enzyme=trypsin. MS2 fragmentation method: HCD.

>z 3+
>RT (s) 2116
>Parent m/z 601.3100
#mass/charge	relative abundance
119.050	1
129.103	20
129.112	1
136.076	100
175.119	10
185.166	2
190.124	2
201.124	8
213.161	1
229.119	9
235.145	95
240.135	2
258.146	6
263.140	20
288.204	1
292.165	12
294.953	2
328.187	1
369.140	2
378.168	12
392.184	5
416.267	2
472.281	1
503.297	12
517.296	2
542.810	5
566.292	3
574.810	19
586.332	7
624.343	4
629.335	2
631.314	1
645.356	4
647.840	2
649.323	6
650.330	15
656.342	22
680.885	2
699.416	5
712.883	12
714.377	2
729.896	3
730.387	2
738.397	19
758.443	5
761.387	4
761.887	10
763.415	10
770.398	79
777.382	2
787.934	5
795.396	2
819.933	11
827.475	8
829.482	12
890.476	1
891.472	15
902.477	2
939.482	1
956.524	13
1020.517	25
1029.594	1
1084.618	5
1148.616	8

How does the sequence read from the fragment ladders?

The precursor ion (m/z 601.3100, charge 3+) has a neutral mass of 1800.908 Da.

The y series is read from the C-terminus and starts from water plus a proton (19.018):
y1 175.119: +156.101 = R
y2 288.204: +113.085 = L/I
y3 416.267: +128.063 = Q
y4 503.297: +87.030 = S
y5 650.330: +147.033 = M(+15.99)
y6 763.415: +113.085 = L/I
y7 891.472: +128.057 = Q
y8 1020.517: +129.045 = E
y9 1148.616: +128.099 = K
Intact peptide (MH+) less the final y ion: 653.30 = an open gap

b series, read from the N-terminus, starting from a proton (1.007):
b2 263.140: +262.133 = a mass that would fit V + Y
b3 378.168: +115.028 = D

Joining the ladders at b 378.168 and y 1148.616: 276.14 = a mass that would fit L/I + Y

What the steps support is [gap 262.133]D[gap 276.14]KEQLM[Oxidation]SQLR; they leave the rest open. L = Leu or Ile.

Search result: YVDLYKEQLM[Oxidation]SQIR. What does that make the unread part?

YV weighs 262.132, for the gap of 262.133.
LY weighs 276.147, for the gap of 276.14.
The whole peptide comes to 1800.908 Da, against 1800.908 measured.

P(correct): 0.99
Fragment annotation:
mz,ion
175.119,y1+
288.204,y2+
416.267,y3+
503.297,y4+
650.330,y5+
763.415,y6+
891.472,y7+
1020.517,y8+
1148.616,y9+
574.810,y9++
656.342,y10++
712.883,y11++
770.398,y12++
819.933,y13++
263.140,b2+
378.168,b3+
586.332,y5-CH4SO+
699.416,y6-CH4SO+
827.475,y7-CH4SO+
956.524,y8-CH4SO+
1084.618,y9-CH4SO+
542.810,y9-CH4SO++
566.292,y9-NH3++
624.343,y10-CH4SO++
680.885,y11-CH4SO++
738.397,y12-CH4SO++
761.387,y12-H2O++
761.887,y12-NH3++
787.934,y13-CH4SO++
235.145,a2+
201.124,int DL-CO
229.119,int DL
240.135,int KE-H2O
258.146,int KE
292.165,int YK
328.187,int VDL
392.184,int DLY
136.076,imm. Y